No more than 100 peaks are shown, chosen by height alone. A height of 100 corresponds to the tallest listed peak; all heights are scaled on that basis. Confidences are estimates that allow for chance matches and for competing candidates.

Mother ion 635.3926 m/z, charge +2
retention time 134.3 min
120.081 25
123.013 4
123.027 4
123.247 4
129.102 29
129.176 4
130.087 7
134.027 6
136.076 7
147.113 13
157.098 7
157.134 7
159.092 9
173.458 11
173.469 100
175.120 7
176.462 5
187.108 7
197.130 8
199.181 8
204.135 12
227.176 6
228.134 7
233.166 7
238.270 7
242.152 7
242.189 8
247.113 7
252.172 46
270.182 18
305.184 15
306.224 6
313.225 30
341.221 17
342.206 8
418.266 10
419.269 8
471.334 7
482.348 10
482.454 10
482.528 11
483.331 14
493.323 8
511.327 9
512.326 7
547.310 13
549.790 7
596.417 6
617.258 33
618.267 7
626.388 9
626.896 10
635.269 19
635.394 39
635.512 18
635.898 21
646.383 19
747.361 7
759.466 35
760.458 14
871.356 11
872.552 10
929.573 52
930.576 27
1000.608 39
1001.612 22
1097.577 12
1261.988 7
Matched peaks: y1 +K 147.113; y2 +G 204.135; y3 +T 305.184; y4 +L 418.266; y5 +E 547.310; y6 +V 646.383; y7 +L 759.466; y8 +I 872.552; y9 +G 929.573; y10 +A 1000.608; b1 +[Formyl]-K 157.098; b2 +L 270.182; b3 +A 341.221; b5 +GI 511.327; y1-NH3 130.087; y2-NH3 187.108; b2-H2O 252.172; a1 129.102; a2 242.189; a3 313.225; a5 483.331; parent-H2O++ 626.388; parent++ 635.394; int. IL-CO 199.181; int. IL 227.176; int. LAG 242.152; int. LVE 342.206; parent-H2O++ isotope 626.896; parent++ isotope 635.898; y9 isotope 930.576; y10 isotope 1001.612
Sequences that fit:
1) [Formyl]-KLAGILVELTGK [highly likely, 85%]
2) something unlisted [less likely, 15%]
Mods: formylation on the N-terminus | Elemental formula: C58H104N14O17 | Error: +0.2 ppm | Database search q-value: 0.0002 | Species: Escherichia coli | Order taken from the database: none

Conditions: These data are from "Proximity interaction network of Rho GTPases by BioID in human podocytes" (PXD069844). Organism of origin: Homo sapiens. BioID proximity labelling in immortalized human podocytes with BirA-tagged RhoA, Rac1 and Cdc42 baits. Baits cover wild-type, nucleotide-free and constitutively active forms to map interactors of each nucleotide state. The protease used was trypsin. The instrument was Orbitrap Fusion.